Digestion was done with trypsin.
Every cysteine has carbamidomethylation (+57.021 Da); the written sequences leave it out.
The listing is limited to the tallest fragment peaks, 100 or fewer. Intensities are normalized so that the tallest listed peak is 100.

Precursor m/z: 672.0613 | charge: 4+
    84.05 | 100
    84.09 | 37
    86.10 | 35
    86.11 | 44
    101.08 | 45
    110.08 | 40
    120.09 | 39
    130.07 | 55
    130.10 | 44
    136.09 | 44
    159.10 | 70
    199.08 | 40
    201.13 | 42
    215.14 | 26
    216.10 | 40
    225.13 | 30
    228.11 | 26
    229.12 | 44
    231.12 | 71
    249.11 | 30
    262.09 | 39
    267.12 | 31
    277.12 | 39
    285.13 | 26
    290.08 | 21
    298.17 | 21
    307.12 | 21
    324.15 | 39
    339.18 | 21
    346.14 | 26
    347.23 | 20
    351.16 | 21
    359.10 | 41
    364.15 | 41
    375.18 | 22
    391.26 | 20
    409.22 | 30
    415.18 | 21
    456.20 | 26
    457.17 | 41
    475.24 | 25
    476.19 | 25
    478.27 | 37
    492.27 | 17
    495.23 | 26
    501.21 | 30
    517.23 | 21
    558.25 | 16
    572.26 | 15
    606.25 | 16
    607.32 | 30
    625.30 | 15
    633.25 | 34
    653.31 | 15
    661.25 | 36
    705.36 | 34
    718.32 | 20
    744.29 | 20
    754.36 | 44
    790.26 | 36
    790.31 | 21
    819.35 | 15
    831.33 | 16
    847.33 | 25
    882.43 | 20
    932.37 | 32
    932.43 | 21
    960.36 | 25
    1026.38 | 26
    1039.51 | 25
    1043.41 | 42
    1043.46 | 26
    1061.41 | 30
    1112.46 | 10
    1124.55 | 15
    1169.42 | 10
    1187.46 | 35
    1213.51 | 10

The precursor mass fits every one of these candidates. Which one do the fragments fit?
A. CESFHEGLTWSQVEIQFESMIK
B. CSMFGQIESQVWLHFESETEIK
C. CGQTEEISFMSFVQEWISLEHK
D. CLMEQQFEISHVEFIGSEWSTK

A, that is, CESFHEGLTWSQVEIQFESMIK. In terms of matched b and y ions, the counts are 12 for A, 1 for B, 0 for C and 1 for D.

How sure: 99%
Annotated peaks:
  478.27 y4
  607.32 y5
  754.36 y6
  882.43 y7
  1124.55 y9
  290.08 b2
  661.25 b5
  790.26 b6
  847.33 b7
  960.36 b8
  1061.41 b9
  1213.51 b20(2+)
  231.12 y4-NH3(2+)
  359.10 b3-H2O
  1043.41 b9-H2O
  262.09 a2
  932.37 a8